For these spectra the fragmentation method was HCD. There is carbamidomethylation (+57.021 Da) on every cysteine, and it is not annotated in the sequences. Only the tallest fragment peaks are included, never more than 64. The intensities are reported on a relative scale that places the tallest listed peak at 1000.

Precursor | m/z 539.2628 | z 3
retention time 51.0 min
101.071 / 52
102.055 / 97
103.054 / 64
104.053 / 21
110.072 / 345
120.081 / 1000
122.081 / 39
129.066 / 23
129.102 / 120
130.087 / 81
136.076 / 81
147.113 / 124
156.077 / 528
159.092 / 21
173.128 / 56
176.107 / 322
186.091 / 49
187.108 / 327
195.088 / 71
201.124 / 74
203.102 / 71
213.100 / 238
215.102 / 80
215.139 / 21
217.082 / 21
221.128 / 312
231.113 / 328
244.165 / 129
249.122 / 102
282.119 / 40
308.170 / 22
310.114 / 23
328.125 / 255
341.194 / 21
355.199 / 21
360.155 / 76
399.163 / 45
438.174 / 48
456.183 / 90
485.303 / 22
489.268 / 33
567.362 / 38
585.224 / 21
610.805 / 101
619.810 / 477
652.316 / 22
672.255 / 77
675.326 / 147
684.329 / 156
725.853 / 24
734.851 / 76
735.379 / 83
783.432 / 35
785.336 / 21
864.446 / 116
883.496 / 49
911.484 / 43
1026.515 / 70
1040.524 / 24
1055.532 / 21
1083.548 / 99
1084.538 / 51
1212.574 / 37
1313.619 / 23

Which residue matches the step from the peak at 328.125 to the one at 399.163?
It works out to 71.038, which fits alanine (A) (residue mass 71.037).

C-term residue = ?
Histidine, H.

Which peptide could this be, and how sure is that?
FTEPSRILSEGAN[+0.9840]GH, 99%

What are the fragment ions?
internal-GA-CO (101.071) | Imm-E (102.055) | Imm-H (110.072) | Imm-F (120.081) | internal-GA (129.066) | y(1) (156.077) | internal-LS-CO (173.128) | y(2)-H2O (195.088) | internal-LS (201.124) | y(2) (213.100) | internal-SE (217.082) | a(2) (221.128) | b(2)-H2O (231.113) | b(2) (249.122) | y(3)-H2O (310.114) | y(3) (328.125) | internal-PSR (341.194) | b(3)-H2O (360.155) | y(4) (399.163) | y(5) (456.183) | internal-PSRIL (567.362) | y(6) (585.224) | y(12)-H2O^2 (610.805) | y(12)^2 (619.810) | y(7) (672.255) | y(13)-H2O^2 (675.326) | y(13)^2 (684.329) | y(14)-H2O^2 (725.853) | y(14)^2 (734.851) | y(8) (785.336)

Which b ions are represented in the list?
b2.

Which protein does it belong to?
JNK1/MAPK8-associated membrane protein (JKAMP, Q9P055), residues 297 to 311.

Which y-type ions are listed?
y1, y2, y3, y4, y5, y6, y7, y8, y12, y13 and y14.